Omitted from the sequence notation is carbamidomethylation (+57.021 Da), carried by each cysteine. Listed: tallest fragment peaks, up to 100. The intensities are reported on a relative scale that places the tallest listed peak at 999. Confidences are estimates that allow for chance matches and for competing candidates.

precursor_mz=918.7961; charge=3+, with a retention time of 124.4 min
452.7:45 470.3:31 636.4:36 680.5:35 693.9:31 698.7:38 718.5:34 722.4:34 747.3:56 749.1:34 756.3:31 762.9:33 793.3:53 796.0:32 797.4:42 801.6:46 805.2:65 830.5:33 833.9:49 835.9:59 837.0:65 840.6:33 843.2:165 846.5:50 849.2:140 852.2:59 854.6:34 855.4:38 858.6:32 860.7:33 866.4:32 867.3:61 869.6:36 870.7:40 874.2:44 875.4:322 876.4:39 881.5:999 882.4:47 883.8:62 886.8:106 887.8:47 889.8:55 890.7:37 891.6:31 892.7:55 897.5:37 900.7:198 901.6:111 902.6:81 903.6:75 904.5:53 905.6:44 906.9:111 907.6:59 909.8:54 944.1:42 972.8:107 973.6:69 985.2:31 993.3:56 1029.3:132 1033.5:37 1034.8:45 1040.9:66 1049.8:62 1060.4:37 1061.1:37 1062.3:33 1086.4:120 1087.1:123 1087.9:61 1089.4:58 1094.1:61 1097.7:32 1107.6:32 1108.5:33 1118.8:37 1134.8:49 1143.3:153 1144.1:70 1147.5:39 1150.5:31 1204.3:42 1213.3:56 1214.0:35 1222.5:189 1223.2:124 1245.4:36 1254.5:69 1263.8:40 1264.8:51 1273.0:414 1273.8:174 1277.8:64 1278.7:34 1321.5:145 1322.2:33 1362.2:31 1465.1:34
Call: IPTGTIDITYFRDDIEHMSSLTTK, probability 0.99
Modifications: none | Molecular formula: C121H192N30O41S | Theoretical neutral mass: 2753.3582 Da | Bond coverage: 8 of 23 | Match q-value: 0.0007 | Protein match: Bifunctional protein PyrR (pyrR, A6QG99) | Position in protein: 61-84 | Residues whose order the peaks leave open: T3-T5, T9-I15, E16-M18, S19-K24
Interpreted peaks: y6 636.4, y9 1033.5, y16++ 972.8, y17++ 1029.3, y18++ 1086.4, y19++ 1143.3, y22++ 1273.0, y22+++ 849.2, y23++ 1321.5, y23+++ 881.5, b5 470.3, y23-H2O+++ 875.4, b11 or y21++ 1222.5

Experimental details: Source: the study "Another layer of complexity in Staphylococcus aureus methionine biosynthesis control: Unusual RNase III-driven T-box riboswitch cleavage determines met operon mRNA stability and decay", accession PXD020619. The material is from Staphylococcus aureus subsp. aureus str. Newman. Experimental condition: strain: Newman; material: cells; medium: chemically defined medium without methionine; treatment: methionine addition after methionine deprivation; dose: 10 mM methionine; time: 60 min after methionine addition; method: Orbitrap Elite, label-free. Protease for the digest: trypsin. The fragments were produced by CID. Low-resolution MS/MS; allow 0.5 m/z on fragment masses.